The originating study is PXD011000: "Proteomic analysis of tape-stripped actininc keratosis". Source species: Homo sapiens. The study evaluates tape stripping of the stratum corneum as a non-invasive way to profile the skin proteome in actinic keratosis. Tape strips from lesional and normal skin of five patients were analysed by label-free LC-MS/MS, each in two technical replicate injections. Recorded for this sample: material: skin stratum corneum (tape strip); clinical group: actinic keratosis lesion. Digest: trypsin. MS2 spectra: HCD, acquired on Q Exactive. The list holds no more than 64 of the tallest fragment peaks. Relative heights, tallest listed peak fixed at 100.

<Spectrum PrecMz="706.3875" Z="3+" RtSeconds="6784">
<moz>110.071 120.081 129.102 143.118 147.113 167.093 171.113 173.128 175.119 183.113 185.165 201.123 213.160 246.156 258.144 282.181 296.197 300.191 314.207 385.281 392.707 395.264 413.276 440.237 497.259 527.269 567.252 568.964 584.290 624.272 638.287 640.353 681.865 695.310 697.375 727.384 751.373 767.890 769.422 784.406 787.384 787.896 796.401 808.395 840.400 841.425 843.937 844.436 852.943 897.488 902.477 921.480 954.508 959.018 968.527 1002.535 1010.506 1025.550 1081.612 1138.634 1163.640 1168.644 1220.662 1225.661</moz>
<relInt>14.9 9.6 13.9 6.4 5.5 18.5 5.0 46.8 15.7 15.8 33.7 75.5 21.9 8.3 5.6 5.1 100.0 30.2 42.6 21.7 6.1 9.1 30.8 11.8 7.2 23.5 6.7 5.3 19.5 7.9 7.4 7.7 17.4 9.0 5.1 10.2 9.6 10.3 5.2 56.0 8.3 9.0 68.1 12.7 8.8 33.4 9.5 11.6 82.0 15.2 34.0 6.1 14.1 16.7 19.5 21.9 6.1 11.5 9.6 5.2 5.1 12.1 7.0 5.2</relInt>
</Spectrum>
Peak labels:
110.071	immonium H
143.118	int LG-CO
171.113	int LG
173.128	a2
175.119	y1
183.113	b2-H2O
185.165	int LV-CO
201.123	b2
213.160	int LV
246.156	y2
258.144	int IGS
282.181	int SLV-H2O
296.197	b3-H2O
300.191	int SLV
314.207	b3
385.281	a4
392.707	y8++
395.264	b4-H2O
413.276	b4
440.237	y4
527.269	y5
640.353	y6
681.865	y13++
727.384	y7
767.890	y15++
784.406	y8
796.401	y16++
843.937	y17-H2O++
844.436	y17-NH3++
852.943	y17++
897.488	y9
902.477	y18++
959.018	y19++
968.527	y10
1002.535	y20++
1081.612	y11
1168.644	y12
1220.662	b12
Possible sequences:
1) ISLVLGGDH[Carbamidomethyl]SLAIGSISGHAR (prob. 85%)
Modifications: carbamidomethylation on H9; Theoretical neutral mass: 2116.1389 Da; Precursor error: +0.8 ppm; Backbone bonds with an ion: 18 of 20; From protein: Arginase-1 (ARG1, P05089); Location: 93-113